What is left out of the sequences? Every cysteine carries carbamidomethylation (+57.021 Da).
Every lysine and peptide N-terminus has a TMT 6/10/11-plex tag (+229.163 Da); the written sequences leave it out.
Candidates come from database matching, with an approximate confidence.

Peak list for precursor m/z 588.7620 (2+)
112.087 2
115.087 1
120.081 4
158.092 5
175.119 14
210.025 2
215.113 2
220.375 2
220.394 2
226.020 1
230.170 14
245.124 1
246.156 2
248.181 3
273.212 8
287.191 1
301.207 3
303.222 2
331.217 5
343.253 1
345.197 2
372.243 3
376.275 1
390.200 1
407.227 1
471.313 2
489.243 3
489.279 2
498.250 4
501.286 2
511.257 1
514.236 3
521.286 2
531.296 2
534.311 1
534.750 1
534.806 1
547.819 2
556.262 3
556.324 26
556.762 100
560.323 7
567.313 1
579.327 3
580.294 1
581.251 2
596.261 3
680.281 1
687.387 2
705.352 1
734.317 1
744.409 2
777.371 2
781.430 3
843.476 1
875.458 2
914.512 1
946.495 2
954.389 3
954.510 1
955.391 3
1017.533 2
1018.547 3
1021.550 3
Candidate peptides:
- CTM[Oxidation]CFGR (90%)
Modified residues: oxidation on M3 | Elemental formula: C44[13C]4H78N13[15N]O14S3 | Calculated mass: 1175.5089 Da | Precursor mass error: +0.5 ppm | Bond coverage: 2 of 6 | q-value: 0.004 | Order taken from the database: T2-G6
Assigned peaks: 175.119 y1 +R, 390.200 b1 +C, 158.092 y1-NH3, 215.113 y2-NH3, 734.317 b4-CH4SO, 556.762 parent-CH4SO++, 112.087 immonium R-NH3, 120.081 immonium F, 230.170 whole tag

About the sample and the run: Sample source (organism): Oceanidesulfovibrio marinus. Sample details: run type: fraction series; strain: CS1; material: cells. Protease used: trypsin. Peptides were fragmented with HCD and the spectra were recorded on Q Exactive Plus.